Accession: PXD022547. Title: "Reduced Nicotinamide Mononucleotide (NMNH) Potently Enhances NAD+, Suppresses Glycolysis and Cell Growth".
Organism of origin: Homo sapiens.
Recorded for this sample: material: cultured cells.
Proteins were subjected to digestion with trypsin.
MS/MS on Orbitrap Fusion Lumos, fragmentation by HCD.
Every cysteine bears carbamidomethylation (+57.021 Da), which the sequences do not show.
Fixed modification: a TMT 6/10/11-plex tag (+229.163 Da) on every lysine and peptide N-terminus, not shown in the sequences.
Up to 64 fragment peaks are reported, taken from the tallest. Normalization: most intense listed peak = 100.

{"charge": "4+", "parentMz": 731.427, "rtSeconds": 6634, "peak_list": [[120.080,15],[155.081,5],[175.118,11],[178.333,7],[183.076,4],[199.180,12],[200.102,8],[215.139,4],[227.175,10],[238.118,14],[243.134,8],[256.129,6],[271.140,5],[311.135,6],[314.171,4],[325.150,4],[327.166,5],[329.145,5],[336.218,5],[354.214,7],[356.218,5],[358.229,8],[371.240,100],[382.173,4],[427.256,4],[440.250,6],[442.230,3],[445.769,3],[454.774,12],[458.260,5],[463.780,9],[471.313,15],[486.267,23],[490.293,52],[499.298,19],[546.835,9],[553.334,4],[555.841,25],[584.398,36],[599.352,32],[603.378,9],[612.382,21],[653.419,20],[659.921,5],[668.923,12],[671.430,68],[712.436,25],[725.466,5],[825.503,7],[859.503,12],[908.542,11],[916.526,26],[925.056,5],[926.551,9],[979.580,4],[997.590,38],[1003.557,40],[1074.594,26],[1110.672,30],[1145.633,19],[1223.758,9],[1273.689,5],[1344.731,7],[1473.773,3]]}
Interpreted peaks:
175.12,y1 +R
371.24,y3 +PV
486.27,y4 +D
599.35,y5 +L
712.44,y6 +L
859.50,y7 +F
916.53,y8 +G
1003.56,y9 +S
1074.59,y10 +A
1145.63,y11 +A
1273.69,y12 +Q
1344.73,y13 +A
1473.77,y14 +E
358.23,b1 +Q
471.31,b2 +L
584.40,b3 +L
671.43,b4 +S
825.50,b6 +PG
926.55,b7 +T
997.59,b8 +A
1110.67,b9 +L
1223.76,b10 +I
354.21,y3-NH3
653.42,b4-H2O
908.54,b7-H2O
979.58,b8-H2O
155.08,int. PG
199.18,int. LL-CO
200.10,int. AQ
215.14,int. LE-CO
227.18,int. LL
238.12,int. PGT-H2O
243.13,int. LE
256.13,int. PGT
271.14,int. AQA
311.14,int. EAQ-H2O
314.17,int. LEA
327.17,int. PGTA
329.15,int. EAQ
356.22,int. LLE
427.26,int. LLEA
440.25,int. PGTAL
442.23,int. LEAQ
553.33,int. PGTALI
120.08,Imm-F
Candidate: QLLSPGTALILLEAQAASGFLLDPVR
Match confidence: 0.99
Competing matches: none in contention
Modified residues: only the fixed ones
Formula: C131[13C]4H225N32[15N]O38
Share of listed intensity explained: 77%
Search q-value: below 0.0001
Source protein: Plectin (PLEC, Q15149)
Protein positions: 2856-2881
Residues whose order the peaks leave open: P5-G6, P24-V25